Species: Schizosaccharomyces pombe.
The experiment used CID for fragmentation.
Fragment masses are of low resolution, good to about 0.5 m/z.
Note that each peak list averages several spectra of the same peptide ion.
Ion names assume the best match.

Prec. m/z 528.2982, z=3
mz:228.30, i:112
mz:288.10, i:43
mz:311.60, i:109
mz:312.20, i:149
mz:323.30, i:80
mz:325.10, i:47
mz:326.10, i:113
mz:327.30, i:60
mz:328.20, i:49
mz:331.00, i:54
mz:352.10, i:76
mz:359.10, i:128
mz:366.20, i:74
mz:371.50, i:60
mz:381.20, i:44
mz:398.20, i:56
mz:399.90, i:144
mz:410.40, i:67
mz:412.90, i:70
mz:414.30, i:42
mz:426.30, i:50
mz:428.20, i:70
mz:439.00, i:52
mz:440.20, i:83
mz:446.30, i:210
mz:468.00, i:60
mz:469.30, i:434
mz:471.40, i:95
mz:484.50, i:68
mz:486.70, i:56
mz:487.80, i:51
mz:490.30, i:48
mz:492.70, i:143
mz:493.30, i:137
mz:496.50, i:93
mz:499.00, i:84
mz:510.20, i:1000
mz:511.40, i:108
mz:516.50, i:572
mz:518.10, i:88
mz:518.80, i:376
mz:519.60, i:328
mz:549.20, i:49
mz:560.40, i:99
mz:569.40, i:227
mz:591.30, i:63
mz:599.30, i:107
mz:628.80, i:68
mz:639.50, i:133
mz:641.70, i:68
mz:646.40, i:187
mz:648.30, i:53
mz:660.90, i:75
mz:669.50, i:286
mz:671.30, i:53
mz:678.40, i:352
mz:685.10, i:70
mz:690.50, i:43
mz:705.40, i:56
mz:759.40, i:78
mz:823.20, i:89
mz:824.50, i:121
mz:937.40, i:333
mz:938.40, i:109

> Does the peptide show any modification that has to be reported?
None to report.

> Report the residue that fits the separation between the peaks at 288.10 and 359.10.
The gap equals 71.00 and corresponds to alanine (A), which has a residue mass of 71.04.

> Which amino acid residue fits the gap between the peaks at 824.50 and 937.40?
The peaks are 112.90 apart, matching leucine or isoleucine (L/I) with residue mass 113.08.

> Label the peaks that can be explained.
288.10: y2
359.10: y3
446.30: y4
646.40: y6
759.40: y7
492.70: y9 2+
678.40: y12 2+
228.30: b2
599.30: b5
824.50: b7
412.90: b7 2+
937.40: b8
469.30: b8 2+
569.40: b10 2+
428.20: y4-H2O
669.50: y12-H2O 2+
560.40: b10-H2O 2+
639.50: b12-H2O 2+
938.40: b8 13C

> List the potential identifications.
NIEELPQLLSSALR, probability 99%

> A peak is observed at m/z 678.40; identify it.
m/z 678.40: y12 2+, the last 12 residues (EELPQLLSSALR), charge 2+.